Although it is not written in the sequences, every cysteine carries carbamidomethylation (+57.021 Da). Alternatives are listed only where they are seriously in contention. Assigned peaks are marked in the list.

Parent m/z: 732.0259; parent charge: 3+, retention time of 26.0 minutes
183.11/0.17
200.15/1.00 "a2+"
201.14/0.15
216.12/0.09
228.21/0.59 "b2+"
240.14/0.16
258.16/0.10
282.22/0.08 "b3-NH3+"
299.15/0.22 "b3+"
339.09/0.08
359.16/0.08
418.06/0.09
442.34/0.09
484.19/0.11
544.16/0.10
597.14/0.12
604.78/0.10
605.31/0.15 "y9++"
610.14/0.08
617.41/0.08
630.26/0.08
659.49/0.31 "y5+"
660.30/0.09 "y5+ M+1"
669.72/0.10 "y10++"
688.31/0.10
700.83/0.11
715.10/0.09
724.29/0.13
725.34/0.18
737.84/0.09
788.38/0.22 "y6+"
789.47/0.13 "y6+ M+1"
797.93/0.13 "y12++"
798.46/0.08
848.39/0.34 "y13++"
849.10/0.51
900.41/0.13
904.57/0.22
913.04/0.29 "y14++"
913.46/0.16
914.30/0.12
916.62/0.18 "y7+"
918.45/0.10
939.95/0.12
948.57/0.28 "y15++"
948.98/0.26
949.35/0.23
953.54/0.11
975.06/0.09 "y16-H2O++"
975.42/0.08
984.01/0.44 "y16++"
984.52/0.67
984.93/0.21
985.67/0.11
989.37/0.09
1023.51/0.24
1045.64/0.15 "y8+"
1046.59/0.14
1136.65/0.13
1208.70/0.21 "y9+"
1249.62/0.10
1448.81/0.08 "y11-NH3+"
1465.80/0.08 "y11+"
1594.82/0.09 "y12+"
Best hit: NLAAETEQEYEKEKLNER
Confidence: high
Could also be: -
Modifications: none
Molecular formula: C92H148N26O36
Calculated monoisotopic mass: 2193.0550 Da
Precursor mass error: +0.4 ppm
Share of listed intensity explained: 46%
Neutral mass: 2193.056 Da
Order not shown by the fragments: N1-L2, K14-R18

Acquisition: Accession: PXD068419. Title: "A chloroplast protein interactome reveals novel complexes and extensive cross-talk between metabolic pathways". The sample was taken from Chlamydomonas reinhardtii. The sample: material: cells; genotype: expressing Venus-3xFLAG-tagged chloroplast protein; treatment: anti-FLAG affinity purification; medium: TP medium, air bubbling, 150 umol photons m-2 s-1 light; extract: FLAG pull-down eluate, in-gel tryptic digest. The digest was prepared with trypsin. MS/MS acquired on Orbitrap Fusion Lumos. Fragments were measured at unit resolution, so match them within 0.5 m/z.